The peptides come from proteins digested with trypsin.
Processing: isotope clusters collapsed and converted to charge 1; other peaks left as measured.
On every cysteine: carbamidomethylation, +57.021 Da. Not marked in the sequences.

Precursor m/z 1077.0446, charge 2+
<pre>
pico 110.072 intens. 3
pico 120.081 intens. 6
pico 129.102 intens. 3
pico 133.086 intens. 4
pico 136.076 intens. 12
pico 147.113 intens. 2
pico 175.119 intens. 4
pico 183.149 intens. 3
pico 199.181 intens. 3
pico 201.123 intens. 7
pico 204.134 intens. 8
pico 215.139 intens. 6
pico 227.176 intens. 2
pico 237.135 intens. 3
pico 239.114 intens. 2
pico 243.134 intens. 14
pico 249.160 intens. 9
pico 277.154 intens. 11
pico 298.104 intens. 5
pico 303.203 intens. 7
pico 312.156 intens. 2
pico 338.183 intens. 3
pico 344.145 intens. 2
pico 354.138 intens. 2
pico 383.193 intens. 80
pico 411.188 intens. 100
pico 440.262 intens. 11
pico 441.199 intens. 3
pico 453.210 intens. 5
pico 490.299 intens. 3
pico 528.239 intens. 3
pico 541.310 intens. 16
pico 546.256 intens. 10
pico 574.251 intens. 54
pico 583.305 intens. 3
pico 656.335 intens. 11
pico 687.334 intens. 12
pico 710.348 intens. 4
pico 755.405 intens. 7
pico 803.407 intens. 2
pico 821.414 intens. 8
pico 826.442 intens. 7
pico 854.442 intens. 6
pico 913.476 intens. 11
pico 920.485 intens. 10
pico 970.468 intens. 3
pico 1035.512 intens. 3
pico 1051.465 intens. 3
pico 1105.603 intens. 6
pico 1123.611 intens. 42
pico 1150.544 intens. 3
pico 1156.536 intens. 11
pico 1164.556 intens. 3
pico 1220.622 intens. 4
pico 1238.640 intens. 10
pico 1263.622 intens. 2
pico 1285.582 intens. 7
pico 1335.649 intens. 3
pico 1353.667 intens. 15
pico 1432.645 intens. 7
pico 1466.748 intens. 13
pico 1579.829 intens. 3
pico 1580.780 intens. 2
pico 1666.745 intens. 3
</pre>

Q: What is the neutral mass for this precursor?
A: In daltons, 2152.075, from (m/z − 1.00728) × 2.

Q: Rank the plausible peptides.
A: (-17.03)-QADIYLLDDPLSAVDTHVGK
ID confidence: very high
Not ruled out: none in contention

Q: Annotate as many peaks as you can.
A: 411.188: b4 | 383.193: a4 | 574.251: b5 | 1123.611: y11 | 541.310: y5 | 1353.667: y13 | 1466.748: y14 | 136.076: Imm-Y | 687.334: b6 | 656.335: y6 | 277.154: int IY | 440.262: y4 | 913.476: y9 | 1238.640: y12 | 546.256: a5 | 249.160: int IY-CO | 204.134: y2 | 201.123: int LS | 826.442: y8 | 755.405: y7 | 303.203: y3 | 1105.603: y11-H2O | 298.104: b3 | 453.210: int VDTH | 1220.622: y12-H2O | 237.135: int HV | 129.102: y1-H2O | 338.183: int THV | 1335.649: y13-H2O | 199.181: int LL-CO | 1579.829: y15 | 583.305: int PLSAVD | 110.072: Imm-H | 441.199: int LDDP | 147.113: y1 | 239.114: int TH | 227.176: int LL | 354.138: int DTH | 344.145: int LDD

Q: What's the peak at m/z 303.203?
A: m/z 303.203 is labelled y3, which refers to the last 3 residues (VGK), charge 1+.

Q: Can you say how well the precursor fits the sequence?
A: The computed m/z is 1077.0417; the error is therefore +2.7 ppm.